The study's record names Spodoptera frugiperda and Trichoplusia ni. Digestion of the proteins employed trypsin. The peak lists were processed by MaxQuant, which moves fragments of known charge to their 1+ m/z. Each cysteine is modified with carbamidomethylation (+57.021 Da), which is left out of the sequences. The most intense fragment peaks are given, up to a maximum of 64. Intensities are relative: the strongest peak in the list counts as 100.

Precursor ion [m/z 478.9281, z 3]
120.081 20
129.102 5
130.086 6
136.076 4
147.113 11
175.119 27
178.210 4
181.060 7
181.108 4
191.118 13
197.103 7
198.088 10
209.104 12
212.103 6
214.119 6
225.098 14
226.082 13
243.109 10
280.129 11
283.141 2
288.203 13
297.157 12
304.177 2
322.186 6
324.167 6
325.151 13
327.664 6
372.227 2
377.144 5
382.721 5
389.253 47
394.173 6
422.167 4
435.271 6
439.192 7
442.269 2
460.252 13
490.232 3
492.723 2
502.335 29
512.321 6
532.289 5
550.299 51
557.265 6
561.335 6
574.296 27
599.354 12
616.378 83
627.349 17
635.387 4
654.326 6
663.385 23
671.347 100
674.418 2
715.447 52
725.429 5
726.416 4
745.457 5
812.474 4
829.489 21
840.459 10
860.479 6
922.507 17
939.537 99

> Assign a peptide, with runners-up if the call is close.
HALLDITPNAVDR (near certain)

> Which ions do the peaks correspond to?
175.12 -> y1 | 181.11 -> a2 | 209.10 -> b2 | 283.14 -> internal-PNA | 304.18 -> b3-H2O | 322.19 -> b3 | 327.66 -> y6-NH3^2+ | 382.72 -> b7^2+ | 435.27 -> b4 | 460.25 -> y4 | 532.29 -> b5-H2O | 550.30 -> b5 | 557.27 -> y5-NH3 | 574.30 -> y5 | 635.39 -> a6 | 654.33 -> y6-NH3 | 663.39 -> b6 | 671.35 -> y6

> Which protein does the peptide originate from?
Tight junction protein ZO-1 isoform X1 (LOC118277837, A0A9R0DGR8, Spodoptera frugiperda), residues 749 to 761 (other genes whose proteins hold it: 2).